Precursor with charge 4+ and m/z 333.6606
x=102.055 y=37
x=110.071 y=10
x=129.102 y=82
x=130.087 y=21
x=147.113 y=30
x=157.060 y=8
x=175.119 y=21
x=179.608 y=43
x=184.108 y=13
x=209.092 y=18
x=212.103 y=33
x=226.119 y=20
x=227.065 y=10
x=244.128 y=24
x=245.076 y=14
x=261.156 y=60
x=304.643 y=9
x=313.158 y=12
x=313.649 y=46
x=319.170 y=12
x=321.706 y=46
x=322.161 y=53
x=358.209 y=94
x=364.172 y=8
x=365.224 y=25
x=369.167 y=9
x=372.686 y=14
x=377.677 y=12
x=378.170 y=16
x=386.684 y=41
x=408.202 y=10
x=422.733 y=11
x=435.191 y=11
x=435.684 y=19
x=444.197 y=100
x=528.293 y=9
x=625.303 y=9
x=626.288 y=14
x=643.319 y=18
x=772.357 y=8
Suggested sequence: KRNEDEDSPNK
Match confidence: 99%
Molecular formula: C52H86N18O23 | Precursor error: +1.5 ppm | Explained intensity: 79% | Bonds covered: 7 of 10 | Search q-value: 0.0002 | Organism: Homo sapiens | Measured neutral mass: 1330.613 Da
Identified fragments:
ion	m/z
immonium E	102.055
y1-18	129.102
y1-17	130.087
y1	147.113
y3(2+)	179.608
int(PN-28)	184.108
int(PN)	212.103
int(ED-18)	227.065
y2-17	244.128
int(ED)	245.076
y2	261.156
b5-18(2+)	313.158
b5-17(2+)	313.649
b5(2+)	322.161
y3	358.209
b6-18(2+)	377.677
b6-17(2+)	378.170
b6(2+)	386.684
b7-18(2+)	435.191
b7-17(2+)	435.684
b7(2+)	444.197
b4	528.293
b5-18	625.303
b5-17	626.288
b5	643.319
b6	772.357

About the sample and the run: Biological source: Homo sapiens. Experimental condition: material: anti-Flag immunoprecipitate from whole-cell lysate; extract: Flag affinity pull-down, SDS-PAGE gel bands. Proteins were subjected to digestion with trypsin. Instrument and fragmentation method: Q Exactive HF, HCD.